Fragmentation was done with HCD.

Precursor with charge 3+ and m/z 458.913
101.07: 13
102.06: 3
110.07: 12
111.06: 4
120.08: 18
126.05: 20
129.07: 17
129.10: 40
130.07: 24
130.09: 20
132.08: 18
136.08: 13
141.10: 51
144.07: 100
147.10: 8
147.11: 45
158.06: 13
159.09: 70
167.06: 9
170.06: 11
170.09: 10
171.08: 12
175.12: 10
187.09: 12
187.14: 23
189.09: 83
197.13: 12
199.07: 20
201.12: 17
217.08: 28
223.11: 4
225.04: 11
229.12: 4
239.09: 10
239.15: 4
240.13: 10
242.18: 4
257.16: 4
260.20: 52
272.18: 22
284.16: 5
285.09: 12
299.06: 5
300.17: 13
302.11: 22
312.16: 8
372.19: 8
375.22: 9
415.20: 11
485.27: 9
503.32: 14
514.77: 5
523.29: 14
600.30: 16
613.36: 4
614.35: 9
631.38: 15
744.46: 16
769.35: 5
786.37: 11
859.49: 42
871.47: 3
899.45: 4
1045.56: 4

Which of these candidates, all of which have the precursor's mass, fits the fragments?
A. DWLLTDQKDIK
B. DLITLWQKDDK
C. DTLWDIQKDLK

DTLWDIQKDLK, choice C.

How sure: very high, 99%
Explained peaks: 147.11 -> y_1+, 260.20 -> y_2+, 375.22 -> y_3+, 503.32 -> y_4+, 631.38 -> y_5+, 744.46 -> y_6+, 859.49 -> y_7+, 1045.56 -> y_8+, 523.29 -> y_8++, 217.08 -> b_2+, 129.10 -> y_1-H2O+, 130.09 -> y_1-NH3+, 242.18 -> y_2-H2O+, 613.36 -> y_5-H2O+, 614.35 -> y_5-NH3+, 514.77 -> y_8-NH3++, 199.07 -> b_2-H2O+, 312.16 -> b_3-H2O+, 189.09 -> a_2+, 201.12 -> int. DI-CO, 229.12 -> int. DI, 257.16 -> int. QK, 272.18 -> int. LW-CO, 300.17 -> int. LW, 302.11 -> int. WD, 372.19 -> int. QKD, 415.20 -> int. LWD, 485.27 -> int. DIQK, 101.07 -> imm(Q), 159.09 -> imm(W)